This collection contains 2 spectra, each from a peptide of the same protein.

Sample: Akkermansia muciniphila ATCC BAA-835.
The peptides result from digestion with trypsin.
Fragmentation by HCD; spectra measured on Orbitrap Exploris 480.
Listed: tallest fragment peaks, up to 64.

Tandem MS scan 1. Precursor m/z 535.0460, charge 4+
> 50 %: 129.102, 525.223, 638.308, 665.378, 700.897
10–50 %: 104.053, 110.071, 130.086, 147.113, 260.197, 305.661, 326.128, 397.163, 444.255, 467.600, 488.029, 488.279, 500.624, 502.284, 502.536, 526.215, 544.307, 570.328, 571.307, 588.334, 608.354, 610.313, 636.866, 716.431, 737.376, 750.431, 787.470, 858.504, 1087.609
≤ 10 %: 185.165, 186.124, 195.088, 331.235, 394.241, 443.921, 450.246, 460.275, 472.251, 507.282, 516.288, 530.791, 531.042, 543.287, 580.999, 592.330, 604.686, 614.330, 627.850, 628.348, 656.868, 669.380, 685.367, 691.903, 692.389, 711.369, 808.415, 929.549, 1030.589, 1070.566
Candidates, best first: {"MGHAGAIVAGGKGTAAAKQEALK": "near certain, 99%"}
Assignments: 104.053 is imm(M), 110.071 is imm(H), 129.102 is y1-H2O, 130.086 is y1-NH3, 147.113 is y1, 186.124 is int. GK, 195.088 is int. GH, 260.197 is y2, 326.128 is b3, 331.235 is y3, 394.241 is y7^2, 397.163 is b4, 443.921 is y14^3, 444.255 is y14^3 isotope, 460.275 is y4, 467.600 is y15^3, 488.029 is y21^4, 488.279 is y21^4 isotope, 500.624 is y16^3, 502.284 is y22^4, 502.536 is y22^4 isotope, 507.282 is y10-NH3^2, 525.223 is b6, 530.791 is parent-NH3^4, 531.042 is parent-NH3^4 isotope, 544.307 is y11^2, 570.328 is y5-H2O, 571.307 is y5-NH3, 580.999 is y19^3, 588.334 is y5, 604.686 is y20^3, 608.354 is y12^2, 610.313 is a7, 628.348 is y13-NH3^2, 636.866 is y13^2, 638.308 is b7, 656.868 is y14-NH3^2, 665.378 is y14^2, 669.380 is y22^3, 692.389 is y15-NH3^2, 700.897 is y15^2, 711.369 is b17^2, 716.431 is y6, 737.376 is b8, 750.431 is y16^2, 787.470 is y7, 808.415 is b9, 858.504 is y8, 929.549 is y9, 1030.589 is y10, 1087.609 is y11

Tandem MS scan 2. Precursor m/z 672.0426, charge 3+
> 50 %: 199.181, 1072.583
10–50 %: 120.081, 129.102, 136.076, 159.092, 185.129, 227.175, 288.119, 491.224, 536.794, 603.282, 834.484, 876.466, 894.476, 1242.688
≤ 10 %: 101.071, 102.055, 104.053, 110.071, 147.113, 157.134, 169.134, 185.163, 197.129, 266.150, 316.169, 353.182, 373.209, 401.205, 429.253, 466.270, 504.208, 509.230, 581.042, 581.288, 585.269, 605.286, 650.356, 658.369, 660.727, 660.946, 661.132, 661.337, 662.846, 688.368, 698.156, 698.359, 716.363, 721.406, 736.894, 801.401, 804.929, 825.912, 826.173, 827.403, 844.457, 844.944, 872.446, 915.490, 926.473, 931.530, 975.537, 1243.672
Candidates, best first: {"LIVCITEGIPVQDMQKVK": "near certain, 99%"}
Assignments: 101.071 is imm(Q), 102.055 is imm(E), 104.053 is imm(M), 129.102 is y1-H2O, 147.113 is y1, 169.134 is int. PV-CO, 197.129 is int. PV, 199.181 is a2, 227.175 is b2, 288.119 is int. TEG, 316.169 is int. IVC, 401.205 is int. ITEG, 429.253 is b4, 536.794 is y9^2, 736.894 is y13^2, 844.944 is y15^2, 876.466 is y7, 894.476 is y16^2, 975.537 is y8, 1072.583 is y9, 1242.688 is y11

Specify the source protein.
Succinate--CoA ligase [ADP-forming] subunit alpha (sucD, B2UMH4).

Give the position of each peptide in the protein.
LIVCITEGIPVQDMQKVK (93-110), MGHAGAIVAGGKGTAAAKQEALK (247-269).

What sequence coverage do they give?
covered=41; length=295 residues; coverage=14%